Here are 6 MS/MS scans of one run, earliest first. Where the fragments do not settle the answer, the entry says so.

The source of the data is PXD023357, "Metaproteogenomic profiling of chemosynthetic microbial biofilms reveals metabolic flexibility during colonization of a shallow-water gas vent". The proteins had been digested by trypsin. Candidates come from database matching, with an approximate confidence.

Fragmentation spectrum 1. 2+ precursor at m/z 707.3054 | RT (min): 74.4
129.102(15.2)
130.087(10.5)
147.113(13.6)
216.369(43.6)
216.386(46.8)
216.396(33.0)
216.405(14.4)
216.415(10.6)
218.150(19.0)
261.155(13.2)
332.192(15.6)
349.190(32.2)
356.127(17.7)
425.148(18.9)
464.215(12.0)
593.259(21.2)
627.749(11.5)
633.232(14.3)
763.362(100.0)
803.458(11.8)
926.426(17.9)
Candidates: {"EPM[Oxidation]NYGLEDMAK": "very strong"}
Labelled peaks: y(1)-H2O 129.102; y(1)-NH3 130.087; y(1) 147.113; y(2) 218.150; y(3) 349.190; b(3)-H2O 356.127; internal-M[Oxidation]NY 425.148; y(4) 464.215; y(5) 593.259; b(5)-H2O 633.232; y(7) 763.362; y(8) 926.426

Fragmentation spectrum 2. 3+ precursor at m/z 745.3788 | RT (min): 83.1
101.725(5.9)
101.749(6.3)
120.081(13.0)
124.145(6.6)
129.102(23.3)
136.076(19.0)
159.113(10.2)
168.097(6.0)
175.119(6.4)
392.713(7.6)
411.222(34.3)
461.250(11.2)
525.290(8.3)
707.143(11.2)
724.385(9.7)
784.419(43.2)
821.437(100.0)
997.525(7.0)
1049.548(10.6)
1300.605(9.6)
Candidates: {"SVKGEVYSSTFDLPAQNHVR": "strong"}
Labelled peaks: imm F 120.081; imm Y 136.076; a(2) 159.113; y(1) 175.119; y(7)^2 411.222; y(4) 525.290; y(6) 724.385; y(7) 821.437; y(9) 1049.548; b(12) 1300.605

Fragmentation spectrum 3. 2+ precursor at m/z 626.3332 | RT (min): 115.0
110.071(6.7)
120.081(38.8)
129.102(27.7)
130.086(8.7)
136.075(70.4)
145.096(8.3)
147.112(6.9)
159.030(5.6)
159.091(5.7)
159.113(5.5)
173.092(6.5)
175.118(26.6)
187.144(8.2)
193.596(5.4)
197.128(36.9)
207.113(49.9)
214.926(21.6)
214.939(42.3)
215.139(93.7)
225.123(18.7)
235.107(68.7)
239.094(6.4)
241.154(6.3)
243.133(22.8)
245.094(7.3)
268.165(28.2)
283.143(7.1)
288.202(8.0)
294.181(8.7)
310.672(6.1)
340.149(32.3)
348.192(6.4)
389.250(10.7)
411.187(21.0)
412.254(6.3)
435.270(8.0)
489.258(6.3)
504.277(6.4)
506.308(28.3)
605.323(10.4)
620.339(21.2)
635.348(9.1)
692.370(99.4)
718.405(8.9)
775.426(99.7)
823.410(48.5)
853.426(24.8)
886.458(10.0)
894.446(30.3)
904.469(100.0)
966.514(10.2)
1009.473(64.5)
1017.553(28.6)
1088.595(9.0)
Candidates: {"YAIEGLTDTLR": "weak", "YALEGLTDTLR": "weak"}
Labelled peaks for the leading candidate: imm Y 136.075; y(1) 175.118; a(2) 207.113; b(2) 235.107; y(2) 288.202; b(3) 348.192; y(3) 389.250; y(4) 504.277; y(5) 605.323; y(6) 718.405; y(7) 775.426; y(8)-H2O 886.458; y(8) 904.469; y(9) 1017.553; y(10) 1088.595
Probably co-isolated: EIDAMGEAFIR/2 at m/z 626.31, with b(2) 243.133; y(3) 435.270; y(4) 506.308; y(5) 635.348; y(6) 692.370; y(7) 823.410; y(8) 894.446; y(9) 1009.473

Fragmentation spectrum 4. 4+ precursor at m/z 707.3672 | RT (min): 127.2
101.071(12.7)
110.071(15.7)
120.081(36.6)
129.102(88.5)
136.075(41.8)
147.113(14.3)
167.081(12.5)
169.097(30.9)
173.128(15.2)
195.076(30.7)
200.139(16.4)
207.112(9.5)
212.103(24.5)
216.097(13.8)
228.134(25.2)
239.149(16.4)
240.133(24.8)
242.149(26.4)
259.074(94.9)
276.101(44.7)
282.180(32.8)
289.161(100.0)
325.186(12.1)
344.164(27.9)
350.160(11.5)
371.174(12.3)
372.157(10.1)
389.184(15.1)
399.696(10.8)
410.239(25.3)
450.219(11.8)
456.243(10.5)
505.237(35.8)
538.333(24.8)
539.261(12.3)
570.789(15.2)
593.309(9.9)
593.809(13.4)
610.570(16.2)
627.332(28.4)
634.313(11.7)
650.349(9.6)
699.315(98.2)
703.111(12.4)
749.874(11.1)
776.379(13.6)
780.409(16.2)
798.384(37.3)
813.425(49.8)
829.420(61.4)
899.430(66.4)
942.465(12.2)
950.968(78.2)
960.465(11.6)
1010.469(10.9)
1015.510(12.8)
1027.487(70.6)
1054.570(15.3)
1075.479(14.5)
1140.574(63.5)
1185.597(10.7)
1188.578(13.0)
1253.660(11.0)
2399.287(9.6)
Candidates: {"QMIPALQKPSYANMIIQTVGHTDNR": "strong"}
Labelled peaks: a(1) 101.071; imm H 110.071; imm Y 136.075; internal-IPA 282.180; y(2) 289.161; y(6)^2 350.160; y(7)^2 399.696; internal-PALQ 410.239; y(8)^2 450.219; y(4) 505.237; internal-PALQK 538.333; y(10)^2 570.789; y(11)^2 627.332; y(6) 699.315; precursor-NH3^4 703.111; y(13)^2 749.874; y(14)-H2O^2 776.379; y(7) 798.384; y(8) 899.430; y(9)-NH3 1010.469; y(9) 1027.487; y(10) 1140.574; y(11) 1253.660

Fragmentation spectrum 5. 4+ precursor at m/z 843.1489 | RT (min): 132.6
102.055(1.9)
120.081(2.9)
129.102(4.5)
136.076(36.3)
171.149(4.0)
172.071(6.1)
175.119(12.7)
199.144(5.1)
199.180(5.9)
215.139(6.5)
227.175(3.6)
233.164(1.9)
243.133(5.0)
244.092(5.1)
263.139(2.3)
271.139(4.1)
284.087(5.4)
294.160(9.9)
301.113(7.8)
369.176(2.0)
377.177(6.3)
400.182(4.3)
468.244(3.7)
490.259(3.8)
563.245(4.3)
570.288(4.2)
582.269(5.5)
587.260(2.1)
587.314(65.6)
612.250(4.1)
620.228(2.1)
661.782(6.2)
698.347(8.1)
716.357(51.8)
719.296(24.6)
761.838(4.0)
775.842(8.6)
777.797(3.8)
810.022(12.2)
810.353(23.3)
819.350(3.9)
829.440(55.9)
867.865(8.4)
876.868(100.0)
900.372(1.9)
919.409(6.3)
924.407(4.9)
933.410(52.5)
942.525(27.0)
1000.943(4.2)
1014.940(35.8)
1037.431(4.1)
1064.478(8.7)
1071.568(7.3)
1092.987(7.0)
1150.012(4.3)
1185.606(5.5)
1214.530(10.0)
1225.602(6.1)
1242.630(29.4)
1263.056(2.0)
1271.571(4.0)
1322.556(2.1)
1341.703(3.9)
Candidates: {"VIMHDC[Carbamidomethyl]GTHEGVDVSDIYVGNELIEPLSDR": "very strong"}
Labelled peaks: imm E 102.055; imm Y 136.076; internal-GN 172.071; y(1) 175.119; internal-LI-CO 199.180; internal-EL-CO 215.139; internal-LI 227.175; internal-EL 243.133; internal-NE 244.092; internal-YV 263.139; internal-VGN 271.139; y(5)^2 294.160; internal-GNE 301.113; y(3) 377.177; internal-VGNE 400.182; y(4) 490.259; y(5)-NH3 570.288; y(5) 587.314; y(6)-H2O 698.347; y(6) 716.357; b(14)^2 775.842; b(22)^3 810.022; b(15)-H2O^2 810.353; b(15)^2 819.350; y(7) 829.440; b(16)-H2O^2 867.865; b(16)^2 876.868; b(17)-H2O^2 924.407; b(17)^2 933.410; y(8) 942.525; b(18)^2 1014.940; b(19)^2 1064.478; y(9) 1071.568; b(20)^2 1092.987; b(21)^2 1150.012; y(10) 1185.606; b(22)^2 1214.530; y(11)-NH3 1225.602; y(11) 1242.630; y(12) 1341.703

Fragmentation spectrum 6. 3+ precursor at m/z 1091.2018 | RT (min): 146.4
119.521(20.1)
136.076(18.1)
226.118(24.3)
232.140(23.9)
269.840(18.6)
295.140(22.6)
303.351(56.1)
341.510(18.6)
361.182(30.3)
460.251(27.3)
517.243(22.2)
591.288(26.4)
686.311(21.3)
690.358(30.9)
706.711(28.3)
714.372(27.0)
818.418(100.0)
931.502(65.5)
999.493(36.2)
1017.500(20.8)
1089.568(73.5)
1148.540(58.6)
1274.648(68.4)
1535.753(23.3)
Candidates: {"M[Oxidation]GAQLAAGTTVMPGASYINFNAGTLGAVMVEGR": "strong"}
Labelled peaks: imm Y 136.076; internal-PGA 226.118; y(2) 232.140; y(3) 361.182; y(4) 460.251; b(5) 517.243; y(5) 591.288; y(6) 690.358; y(8) 818.418; y(9) 931.502; b(11)-H2O 999.493; b(11) 1017.500; y(11) 1089.568; b(12) 1148.540; y(13) 1274.648; y(15) 1535.753